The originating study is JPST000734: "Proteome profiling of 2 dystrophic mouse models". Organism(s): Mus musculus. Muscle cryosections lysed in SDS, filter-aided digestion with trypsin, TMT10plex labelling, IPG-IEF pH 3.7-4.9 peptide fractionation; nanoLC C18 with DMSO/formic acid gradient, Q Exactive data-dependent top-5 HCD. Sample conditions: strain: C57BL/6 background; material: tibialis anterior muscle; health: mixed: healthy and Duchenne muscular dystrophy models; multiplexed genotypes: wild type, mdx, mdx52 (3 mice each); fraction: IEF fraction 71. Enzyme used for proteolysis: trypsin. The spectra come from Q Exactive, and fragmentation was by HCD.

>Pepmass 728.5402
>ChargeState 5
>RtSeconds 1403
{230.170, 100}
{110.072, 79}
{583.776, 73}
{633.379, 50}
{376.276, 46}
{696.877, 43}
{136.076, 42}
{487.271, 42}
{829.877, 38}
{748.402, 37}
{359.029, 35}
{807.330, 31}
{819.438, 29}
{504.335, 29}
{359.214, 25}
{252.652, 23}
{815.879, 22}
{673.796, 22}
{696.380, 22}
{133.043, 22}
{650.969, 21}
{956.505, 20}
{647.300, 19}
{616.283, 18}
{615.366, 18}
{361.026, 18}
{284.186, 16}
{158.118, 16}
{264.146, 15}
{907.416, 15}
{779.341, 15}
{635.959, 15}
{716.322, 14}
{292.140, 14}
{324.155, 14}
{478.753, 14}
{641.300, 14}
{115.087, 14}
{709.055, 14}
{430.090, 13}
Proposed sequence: (+229.16)-EQC(+57.02)C(+57.02)YN(+0.98)C(+57.02)GK(+229.16)PGHLARDC(+57.02)DHADEQK(+229.16) picked at isotope +2
Certainty: fair
Next best: (+229.16)-EQC(+57.02)C(+57.02)YNC(+57.02)GK(+229.16)PGHLARDC(+57.02)DHADEQK(+229.16) picked at isotope +3 (speculative)
Species: Mus musculus
Assigned peaks, taking the likeliest candidate: 110.072: imm. H; 133.043: imm. C(cam); 136.076: imm. Y; 230.170: tag ion; 292.140: PGH internal; 359.214: b1; 376.276: y1; 478.753: y6²⁺; 487.271: b2; 504.335: y2; 615.366: y3-H2O; 616.283: y8²⁺; 633.379: y3; 647.300: b3; 650.969: b12³⁺; 673.796: y9²⁺; 748.402: y4; 779.341: a4; 807.330: b4; 819.438: y5; 907.416: b11²⁺; 956.505: y6